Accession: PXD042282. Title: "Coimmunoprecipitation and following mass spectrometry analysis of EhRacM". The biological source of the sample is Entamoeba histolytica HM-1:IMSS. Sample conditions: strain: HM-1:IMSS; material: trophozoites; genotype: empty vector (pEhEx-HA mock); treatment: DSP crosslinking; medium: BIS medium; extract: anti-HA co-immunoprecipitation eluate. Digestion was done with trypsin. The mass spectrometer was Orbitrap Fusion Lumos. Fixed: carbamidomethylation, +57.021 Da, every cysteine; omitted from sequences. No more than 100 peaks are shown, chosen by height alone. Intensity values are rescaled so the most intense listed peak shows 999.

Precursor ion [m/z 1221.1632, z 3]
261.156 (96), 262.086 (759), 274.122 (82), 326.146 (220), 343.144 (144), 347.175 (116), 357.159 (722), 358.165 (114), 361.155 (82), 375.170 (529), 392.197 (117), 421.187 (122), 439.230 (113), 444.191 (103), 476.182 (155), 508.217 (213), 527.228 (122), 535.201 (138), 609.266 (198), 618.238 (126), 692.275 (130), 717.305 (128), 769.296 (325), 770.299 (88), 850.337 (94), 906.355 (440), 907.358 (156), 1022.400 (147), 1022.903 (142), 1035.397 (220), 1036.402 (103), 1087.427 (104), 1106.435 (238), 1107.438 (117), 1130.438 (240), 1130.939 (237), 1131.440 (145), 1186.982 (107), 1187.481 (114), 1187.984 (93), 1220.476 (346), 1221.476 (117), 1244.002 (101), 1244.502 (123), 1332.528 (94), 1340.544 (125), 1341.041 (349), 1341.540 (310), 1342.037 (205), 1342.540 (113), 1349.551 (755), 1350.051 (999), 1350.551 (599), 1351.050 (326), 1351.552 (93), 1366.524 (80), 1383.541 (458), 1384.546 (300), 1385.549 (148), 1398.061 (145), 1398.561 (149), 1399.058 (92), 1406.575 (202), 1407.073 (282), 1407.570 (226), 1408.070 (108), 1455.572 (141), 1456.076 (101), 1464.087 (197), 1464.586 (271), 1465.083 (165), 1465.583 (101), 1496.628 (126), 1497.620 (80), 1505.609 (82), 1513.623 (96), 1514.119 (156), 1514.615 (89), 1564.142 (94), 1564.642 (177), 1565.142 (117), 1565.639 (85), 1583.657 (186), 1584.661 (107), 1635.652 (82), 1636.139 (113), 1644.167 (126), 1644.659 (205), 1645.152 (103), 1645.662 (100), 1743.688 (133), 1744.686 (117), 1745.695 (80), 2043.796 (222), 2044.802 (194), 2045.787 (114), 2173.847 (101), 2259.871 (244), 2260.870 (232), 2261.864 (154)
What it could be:
* CTICTVDNPNNLSEGNECSIYNAEHCTSCNK, 99%
Monoisotopic mass: 3660.4644 Da; Precursor error: +0.9 ppm; Bonds covered: 23 of 30; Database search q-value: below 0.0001; Organism: Entamoeba histolytica
Ions assigned: 1350.05 [y23^2+i] | 262.09 [b2] | 1349.55 [y23^2] | 357.16 [b3-H2O] | 1350.55 [y23^2+2i] | 375.17 [b3] | 1383.54 [y11] | 906.36 [y7] | 1341.04 [y23-NH3^2] | 1351.05 [y23^2+3i] | 769.30 [y6] | 1341.54 [y23-NH3^2+i] | 1384.55 [y11+i] | 1407.07 [y24^2+i] | 1464.59 [y25^2+i] | 2259.87 [y19] | 1130.44 [y19^2] | 1106.44 [y9] | 1130.94 [y19^2+i] | 2260.87 [y19+i] | 1407.57 [y24^2+2i] | 2043.80 [y17] | 326.15 [internal NPN] | 1035.40 [y8] | 508.22 [y4] | 1644.66 [y28^2+i] | 1342.04 [y23-NH3^2+2i] | 1406.58 [y24^2] | 609.27 [y5] | 1464.09 [y25^2] | 2044.80 [y17+i] | 1583.66 [y13] | 1564.64 [y27^2+i] | 1465.08 [y25^2+2i] | 907.36 [y7+i] | 1514.12 [y26^2+i] | 476.18 [internal CTVD] | 2261.86 [y19+2i] | 1398.56 [y24-NH3^2+i] | 1385.55 [y11+2i] | 1022.40 [y17^2] | 1131.44 [y19^2+2i] | 1398.06 [y24-NH3^2] | 343.14 [internal CTV-H2O] | 1022.90 [y17^2+i] | 1455.57 [y25-NH3^2] | 535.20 [b4] | 1743.69 [y14] | 692.28 [y11^2] | 717.31 [b6-H2O] | 1496.63 [y12] | 618.24 [b5-H2O] | 1644.17 [y28^2] | 1340.54 [y23-H2O^2] | 1244.50 [y21^2+i] | 421.19 [y3] | 1107.44 [y9+i] | 1565.14 [y27^2+2i] | 1744.69 [y14+i] | 347.18 [a3] | 358.17 [b3-H2O+i] | 1187.48 [y20^2+i] | 1342.54 [y23-NH3^2+3i] | 439.23 [internal PNNL] | 1408.07 [y24^2+3i] | 1186.98 [y20^2] | 1584.66 [y13+i] | 1645.15 [y28^2+2i] | 1036.40 [y8+i] | 1244.00 [y21^2] | 1465.58 [y25^2+3i] | 1456.08 [y25-NH3^2+i] | 1645.66 [y28^2+3i] | 1513.62 [y26^2] | 261.16 [y2] | 1564.14 [y27^2] | 850.34 [b7] | 1187.98 [y20^2+2i] | 1399.06 [y24-NH3^2+2i] | 1514.62 [y26^2+2i] | 770.30 [y6+i] | 1565.64 [y27^2+3i] | 274.12 [internal IC] | 361.16 [internal CTV] | 1635.65 [y28-NH3^2] | 1745.70 [y14+2i] | 1366.52 [y11-NH3] | 1497.62 [y12+i]